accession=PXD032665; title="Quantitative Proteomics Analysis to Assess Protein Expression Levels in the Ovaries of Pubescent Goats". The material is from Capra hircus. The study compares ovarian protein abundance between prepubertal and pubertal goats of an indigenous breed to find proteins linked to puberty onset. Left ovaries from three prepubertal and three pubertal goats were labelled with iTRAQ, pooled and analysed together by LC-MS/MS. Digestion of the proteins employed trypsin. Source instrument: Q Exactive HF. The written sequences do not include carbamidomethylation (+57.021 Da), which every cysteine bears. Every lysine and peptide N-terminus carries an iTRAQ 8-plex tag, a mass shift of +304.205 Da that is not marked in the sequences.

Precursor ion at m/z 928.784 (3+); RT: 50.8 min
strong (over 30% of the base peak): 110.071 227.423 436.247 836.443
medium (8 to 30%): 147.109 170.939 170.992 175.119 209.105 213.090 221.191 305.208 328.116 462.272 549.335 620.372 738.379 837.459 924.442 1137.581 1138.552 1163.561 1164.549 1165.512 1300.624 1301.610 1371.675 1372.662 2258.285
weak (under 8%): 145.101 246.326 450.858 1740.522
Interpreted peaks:
110.071	H immonium
175.119	y1
209.105	int HA
328.116	int DPD
436.247	b1
462.272	y4
549.335	b2
620.372	b3
738.379	y6
836.443	b5
924.442	y8
1163.561	b8
1300.624	y11
1371.675	y12
Candidates:
1. MIATDPDDIHAYNVADFESLSR | confident
Theoretical neutral mass: 2783.3379 Da; Matched intensity: 60%; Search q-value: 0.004; Observed mass: 2783.330 Da